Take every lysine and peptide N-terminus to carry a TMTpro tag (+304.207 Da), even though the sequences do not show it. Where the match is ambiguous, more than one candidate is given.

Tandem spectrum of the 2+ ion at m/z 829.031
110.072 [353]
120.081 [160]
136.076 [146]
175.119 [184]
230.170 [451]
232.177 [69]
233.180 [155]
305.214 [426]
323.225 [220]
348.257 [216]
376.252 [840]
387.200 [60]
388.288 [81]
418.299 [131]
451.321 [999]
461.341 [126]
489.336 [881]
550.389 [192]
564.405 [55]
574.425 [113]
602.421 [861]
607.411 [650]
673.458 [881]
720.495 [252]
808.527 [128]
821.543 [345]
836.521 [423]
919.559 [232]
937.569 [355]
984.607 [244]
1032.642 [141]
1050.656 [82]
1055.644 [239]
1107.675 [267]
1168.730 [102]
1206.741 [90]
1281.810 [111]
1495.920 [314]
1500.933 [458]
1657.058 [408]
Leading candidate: ALLAYTLGVK
Confidence in the match: 0.99
Formula: C66[13C]14H135N13[15N]4O19 | Calculated mass: 1656.0471 Da | Intensity explained: 78% | Bonds covered: 9 of 9 | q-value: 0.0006
Ions assigned: Imm-Y = 136.076, cleaved tag = 305.214, a1 = 348.257, b1 = 376.252, y1 = 451.321, a2 = 461.341, b2 = 489.336, y2 = 550.389, a3 = 574.425, b3 = 602.421, y3 = 607.411, b4 = 673.458, y4 = 720.495, a5 = 808.527, y5 = 821.543, b5 = 836.521, b6-H2O = 919.559, b6 = 937.569, y6 = 984.607, b7-H2O = 1032.642, b7 = 1050.656, y7 = 1055.644, b8 = 1107.675, y8 = 1168.730, b9 = 1206.741, y9 = 1281.810, parent = 1657.058

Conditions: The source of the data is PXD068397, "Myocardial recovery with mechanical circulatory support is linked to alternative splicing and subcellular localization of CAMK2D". The origin of the sample is Homo sapiens. Digestion enzyme: trypsin. The experiment used Q Exactive HF-X as its mass spectrometer. Multiply charged fragments may be listed at their singly charged m/z, since the data were charge-deconvoluted.